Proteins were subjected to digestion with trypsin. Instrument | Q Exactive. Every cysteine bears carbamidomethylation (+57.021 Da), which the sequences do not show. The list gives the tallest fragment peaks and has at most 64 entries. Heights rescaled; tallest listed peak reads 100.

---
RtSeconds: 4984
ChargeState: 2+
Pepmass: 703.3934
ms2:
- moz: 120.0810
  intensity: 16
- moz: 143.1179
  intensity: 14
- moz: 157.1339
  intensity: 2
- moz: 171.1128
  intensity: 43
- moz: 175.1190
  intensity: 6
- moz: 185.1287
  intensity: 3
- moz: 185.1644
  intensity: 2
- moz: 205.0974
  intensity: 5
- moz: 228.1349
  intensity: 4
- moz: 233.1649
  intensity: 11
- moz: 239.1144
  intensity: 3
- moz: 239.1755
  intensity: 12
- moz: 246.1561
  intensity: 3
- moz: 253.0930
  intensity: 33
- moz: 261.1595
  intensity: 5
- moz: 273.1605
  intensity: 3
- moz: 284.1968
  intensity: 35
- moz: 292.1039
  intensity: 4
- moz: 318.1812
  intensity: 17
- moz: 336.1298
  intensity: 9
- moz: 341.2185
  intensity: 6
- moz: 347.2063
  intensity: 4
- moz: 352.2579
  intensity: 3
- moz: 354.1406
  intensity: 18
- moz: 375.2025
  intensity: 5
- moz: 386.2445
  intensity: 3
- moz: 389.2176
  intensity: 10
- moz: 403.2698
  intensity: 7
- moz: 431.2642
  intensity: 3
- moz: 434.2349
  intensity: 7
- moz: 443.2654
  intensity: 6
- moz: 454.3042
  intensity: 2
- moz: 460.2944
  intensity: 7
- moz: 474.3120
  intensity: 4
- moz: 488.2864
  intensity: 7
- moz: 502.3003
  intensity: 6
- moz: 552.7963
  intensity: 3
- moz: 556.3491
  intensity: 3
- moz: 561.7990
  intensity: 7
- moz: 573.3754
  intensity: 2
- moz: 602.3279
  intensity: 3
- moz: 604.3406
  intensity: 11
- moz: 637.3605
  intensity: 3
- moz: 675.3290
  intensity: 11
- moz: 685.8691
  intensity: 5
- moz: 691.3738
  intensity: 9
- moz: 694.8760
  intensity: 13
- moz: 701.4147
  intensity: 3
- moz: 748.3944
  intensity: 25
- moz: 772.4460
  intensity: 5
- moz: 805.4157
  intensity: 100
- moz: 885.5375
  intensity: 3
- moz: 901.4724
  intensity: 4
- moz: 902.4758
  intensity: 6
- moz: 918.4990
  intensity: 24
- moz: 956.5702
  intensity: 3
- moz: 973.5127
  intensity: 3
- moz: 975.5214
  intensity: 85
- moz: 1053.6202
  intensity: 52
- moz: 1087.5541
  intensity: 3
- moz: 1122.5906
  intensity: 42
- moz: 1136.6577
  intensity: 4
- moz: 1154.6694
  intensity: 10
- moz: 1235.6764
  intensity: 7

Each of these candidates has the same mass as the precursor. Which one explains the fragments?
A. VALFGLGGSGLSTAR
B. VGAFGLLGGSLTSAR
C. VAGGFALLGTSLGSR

Answer: A

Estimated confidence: 0.99
Ion assignments: {"F immonium": 120.0810, "a2": 143.1179, "internal AL-CO": 157.1339, "b2": 171.1128, "y1": 175.1190, "internal AL": 185.1287, "internal FG": 205.0974, "internal GLG": 228.1349, "internal LF-CO": 233.1649, "y2": 246.1561, "internal LF": 261.1595, "b3": 284.1968, "internal LFG": 318.1812, "y3": 347.2063, "internal FGLG": 375.2025, "internal ALFG": 389.2176, "a4": 403.2698, "b4": 431.2642, "y4": 434.2349, "a5": 460.2944, "b5": 488.2864, "y12-H2O++": 552.7963, "y12++": 561.7990, "y6": 604.3406, "y7": 691.3738, "parent-NH3++": 694.8760, "y8": 748.3944, "y9": 805.4157, "y10-NH3": 901.4724, "y10": 918.4990, "y11": 975.5214, "y12": 1122.5906, "y13": 1235.6764}
Probable second peptide in the scan: DHTPALAVLGWAR (2+), giving b2 253.0930, b3 354.1406, y7 772.4460, y9 956.5702, y10 1053.6202, y11 1154.6694